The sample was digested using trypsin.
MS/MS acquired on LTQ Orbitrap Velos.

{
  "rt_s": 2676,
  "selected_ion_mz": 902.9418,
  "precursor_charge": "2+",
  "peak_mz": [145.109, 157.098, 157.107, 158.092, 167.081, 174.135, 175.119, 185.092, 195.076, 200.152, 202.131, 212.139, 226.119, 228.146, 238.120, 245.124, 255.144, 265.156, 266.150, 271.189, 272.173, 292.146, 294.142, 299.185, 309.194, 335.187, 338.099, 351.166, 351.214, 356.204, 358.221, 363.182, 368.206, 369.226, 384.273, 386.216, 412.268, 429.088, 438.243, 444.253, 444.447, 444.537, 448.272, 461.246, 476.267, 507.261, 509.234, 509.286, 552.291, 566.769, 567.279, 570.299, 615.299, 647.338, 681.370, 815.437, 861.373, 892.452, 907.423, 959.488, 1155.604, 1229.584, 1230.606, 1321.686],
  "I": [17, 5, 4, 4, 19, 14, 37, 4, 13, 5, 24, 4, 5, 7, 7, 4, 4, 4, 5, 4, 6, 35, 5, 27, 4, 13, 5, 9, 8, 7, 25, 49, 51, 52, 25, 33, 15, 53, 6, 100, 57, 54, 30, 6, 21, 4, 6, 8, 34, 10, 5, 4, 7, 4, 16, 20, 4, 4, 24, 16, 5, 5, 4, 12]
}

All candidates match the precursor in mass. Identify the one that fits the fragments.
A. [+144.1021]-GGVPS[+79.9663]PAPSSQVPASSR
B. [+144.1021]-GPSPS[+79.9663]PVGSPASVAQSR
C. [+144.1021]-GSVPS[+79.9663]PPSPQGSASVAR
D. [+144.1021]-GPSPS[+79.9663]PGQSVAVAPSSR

Which one? B, [+144.1021]-GPSPS[+79.9663]PVGSPASVAQSR.

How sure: highly likely
Marked peaks: y1 175.12 | y4 461.25 | y6 647.34 | y8 815.44 | y10 959.49 | y12 1155.60 | b1 202.13 | b2 299.19 | b3 386.22 | y1-H2O 157.11 | y1-NH3 158.09 | y2-NH3 245.12 | y14-H3PO4 1321.69 | b3-H2O 368.21 | b5-H3PO4 552.29 | b9-H3PO4 892.45 | a1 174.14 | a2 271.19 | a3 358.22 | intact tag 145.11